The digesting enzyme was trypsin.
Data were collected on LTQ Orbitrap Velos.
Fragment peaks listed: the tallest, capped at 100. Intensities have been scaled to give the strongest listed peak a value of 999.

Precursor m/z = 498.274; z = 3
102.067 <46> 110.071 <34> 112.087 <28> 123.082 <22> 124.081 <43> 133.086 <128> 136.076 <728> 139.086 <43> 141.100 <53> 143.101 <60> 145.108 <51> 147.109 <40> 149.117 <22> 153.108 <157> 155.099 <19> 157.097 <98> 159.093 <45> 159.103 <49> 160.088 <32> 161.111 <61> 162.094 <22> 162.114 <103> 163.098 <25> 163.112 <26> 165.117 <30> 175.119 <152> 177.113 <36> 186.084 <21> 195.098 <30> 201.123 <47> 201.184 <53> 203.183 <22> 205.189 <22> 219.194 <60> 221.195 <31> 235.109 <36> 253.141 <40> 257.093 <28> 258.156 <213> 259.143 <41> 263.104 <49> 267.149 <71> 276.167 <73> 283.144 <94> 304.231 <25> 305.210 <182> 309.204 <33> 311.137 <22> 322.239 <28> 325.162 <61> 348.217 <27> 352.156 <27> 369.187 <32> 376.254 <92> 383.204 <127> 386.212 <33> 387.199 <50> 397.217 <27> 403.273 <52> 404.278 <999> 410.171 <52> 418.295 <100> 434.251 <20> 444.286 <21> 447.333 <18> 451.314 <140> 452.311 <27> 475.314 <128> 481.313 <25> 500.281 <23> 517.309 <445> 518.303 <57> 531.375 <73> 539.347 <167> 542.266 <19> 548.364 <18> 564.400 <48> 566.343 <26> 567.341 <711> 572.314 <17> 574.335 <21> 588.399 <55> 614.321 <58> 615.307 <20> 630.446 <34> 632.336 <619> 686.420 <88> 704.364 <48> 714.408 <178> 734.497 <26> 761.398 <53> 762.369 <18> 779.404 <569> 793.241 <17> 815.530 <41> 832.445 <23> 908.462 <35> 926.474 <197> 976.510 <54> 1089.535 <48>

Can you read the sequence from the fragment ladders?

The precursor at m/z 498.274 with charge 3+ has a neutral mass of 1491.800 Da.

For the y series, read from the C-terminus and start from water plus a proton (19.018):
y1 175.119: +156.101 = R
y2 276.167: +101.048 = T
y4 517.309: +241.142 = maybe L/I + Q; order not shown
y5 632.336: +115.027 = D
y6 779.404: +147.068 = F
y7 926.474: +147.070 = F
y8 1089.535: +163.061 = Y
From the last y ion up to MH+: 403.27 = V with the terminal +304.21

b ladder, starting at 1.007 for a proton, read from the N-terminus:
b1 404.278: +403.271 = V with the terminal +304.21
b2 567.341: +163.063 = Y
b3 714.408: +147.067 = F
b5 976.510: +262.102 = maybe D + F; order not shown

These singly charged ions give only part of the sequence: [iTRAQ8plex]-VYFFD[241.142]TR.

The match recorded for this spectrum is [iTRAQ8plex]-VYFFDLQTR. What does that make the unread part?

Gap 241.142 -> LQ (241.143)
Peptide mass: 1491.803 Da (calculated).

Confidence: 0.99
Fragment assignments: b1 404.278, immonium Y 136.076, b2 567.341, y5 632.336, y6 779.404, y4 517.309, y2-H2O 258.156, y7 926.474, intact tag 305.210, b3 714.408, a2 539.347, y1 175.119, internal-YF-CO 283.144, a3 686.420, y2 276.167, y5-H2O 614.321, b5 976.510, y6-H2O 761.398, internal-FFD 410.171, y3-NH3 387.199, internal-FD 263.104, y8 1089.535, y2-NH3 259.143, internal-FD-CO 235.109, y7-H2O 908.462, y3-H2O 386.212, immonium R-NH3 112.087, y4-NH3 500.281, internal-YF 311.137, y5-NH3 615.307